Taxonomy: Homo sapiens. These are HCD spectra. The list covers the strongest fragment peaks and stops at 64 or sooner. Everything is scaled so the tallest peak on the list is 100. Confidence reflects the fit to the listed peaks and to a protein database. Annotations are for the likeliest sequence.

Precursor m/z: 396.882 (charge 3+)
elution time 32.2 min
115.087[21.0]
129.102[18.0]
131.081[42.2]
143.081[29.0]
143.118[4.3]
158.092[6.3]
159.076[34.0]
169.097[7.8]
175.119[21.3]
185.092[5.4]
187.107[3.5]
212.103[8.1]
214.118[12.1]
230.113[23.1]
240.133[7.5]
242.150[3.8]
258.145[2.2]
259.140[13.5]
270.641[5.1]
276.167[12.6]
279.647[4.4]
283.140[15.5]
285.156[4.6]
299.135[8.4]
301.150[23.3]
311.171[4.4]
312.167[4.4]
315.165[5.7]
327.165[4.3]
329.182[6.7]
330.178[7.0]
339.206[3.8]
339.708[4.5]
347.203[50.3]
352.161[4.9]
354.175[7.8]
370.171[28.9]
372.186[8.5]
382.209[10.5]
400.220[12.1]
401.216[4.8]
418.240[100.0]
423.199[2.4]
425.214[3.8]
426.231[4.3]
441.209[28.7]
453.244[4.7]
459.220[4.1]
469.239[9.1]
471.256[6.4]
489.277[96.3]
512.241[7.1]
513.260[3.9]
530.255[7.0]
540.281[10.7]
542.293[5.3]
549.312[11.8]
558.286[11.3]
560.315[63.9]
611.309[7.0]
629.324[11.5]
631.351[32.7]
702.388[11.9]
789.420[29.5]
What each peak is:
175.12 y1+ +R
276.17 y2+ +T
347.20 y3+ +A
418.24 y4+ +A
489.28 y5+ +A
560.32 y6+ +A
631.35 y7+ +A
702.39 y8+ +A
789.42 y9+ +S
159.08 b2+ +SA
230.11 b3+ +A
301.15 b4+ +A
400.22 b5+ +V
558.29 b7+ +SA
629.32 b8+ +A
158.09 y1-NH3+
259.14 y2-NH3+
330.18 y3-NH3+
401.22 y4-NH3+
471.26 y11-H2O++
542.29 y13-H2O++
212.10 b3-H2O+
283.14 b4-H2O+
382.21 b5-H2O+
469.24 b6-H2O+
540.28 b7-H2O+
611.31 b8-H2O+
131.08 a2+
115.09 internal-AA-CO
143.08 internal-AA
169.10 internal-VS-H2O
187.11 internal-VS
214.12 internal-AAA
240.13 internal-AVS-H2O
242.15 internal-AAV
258.15 internal-AVS
285.16 internal-AAAA
315.17 internal-AAAT
329.18 internal-AAVS
Shortlist:
1) SAAAVSAAAAAATR	0.99
Modified residues: none
Elemental formula: C48H85N17O18
Calculated monoisotopic mass: 1187.6258 Da
Intensity explained: 80%
Backbone bonds with an ion: 12 of 13
Protein: Carnosine N-methyltransferase (CARNMT1, Q8N4J0)
Species: Homo sapiens
Observed mass: 1187.624 Da
Order taken from the database: S1-A2